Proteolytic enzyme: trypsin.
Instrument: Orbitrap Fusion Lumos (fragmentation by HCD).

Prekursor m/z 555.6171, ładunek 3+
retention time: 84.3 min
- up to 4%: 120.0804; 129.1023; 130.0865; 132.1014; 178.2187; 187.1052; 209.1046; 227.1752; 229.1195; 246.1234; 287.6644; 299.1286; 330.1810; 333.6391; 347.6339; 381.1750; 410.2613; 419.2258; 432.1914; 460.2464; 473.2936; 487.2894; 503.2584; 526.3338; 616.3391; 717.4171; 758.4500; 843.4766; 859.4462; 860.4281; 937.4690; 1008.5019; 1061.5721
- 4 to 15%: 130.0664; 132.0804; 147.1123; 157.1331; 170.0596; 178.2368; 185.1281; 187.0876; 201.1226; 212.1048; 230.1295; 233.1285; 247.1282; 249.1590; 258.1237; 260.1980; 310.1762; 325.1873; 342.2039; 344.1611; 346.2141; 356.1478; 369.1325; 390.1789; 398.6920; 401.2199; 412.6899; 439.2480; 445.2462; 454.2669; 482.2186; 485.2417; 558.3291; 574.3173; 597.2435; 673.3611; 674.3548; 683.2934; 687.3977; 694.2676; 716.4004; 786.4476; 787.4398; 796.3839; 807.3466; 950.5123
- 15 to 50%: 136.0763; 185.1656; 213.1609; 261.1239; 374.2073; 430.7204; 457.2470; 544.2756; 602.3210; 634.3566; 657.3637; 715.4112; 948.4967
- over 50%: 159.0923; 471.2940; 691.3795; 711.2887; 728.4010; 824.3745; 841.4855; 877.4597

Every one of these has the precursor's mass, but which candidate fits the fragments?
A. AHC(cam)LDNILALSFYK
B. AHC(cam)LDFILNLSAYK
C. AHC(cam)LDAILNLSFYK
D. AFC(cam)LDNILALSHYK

A.

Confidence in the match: good
Matched peaks: 120.0804 = imm(F), 129.1023 = y1-H2O, 130.0865 = y1-NH3, 136.0763 = imm(Y), 147.1123 = y1, 209.1046 = b2, 299.1286 = b5 2+, 310.1762 = y2, 347.6339 = b6-NH3 2+, 356.1478 = b6 2+, 369.1325 = b3, 412.6899 = b7 2+, 457.2470 = y3, 482.2186 = b4, 544.2756 = y4, 597.2435 = b5, 657.3637 = y5, 683.2934 = a6, 694.2676 = b6-NH3, 711.2887 = b6, 728.4010 = y6, 796.3839 = a7, 807.3466 = b7-NH3, 824.3745 = b7, 841.4855 = y7, 937.4690 = b8, 1008.5019 = b9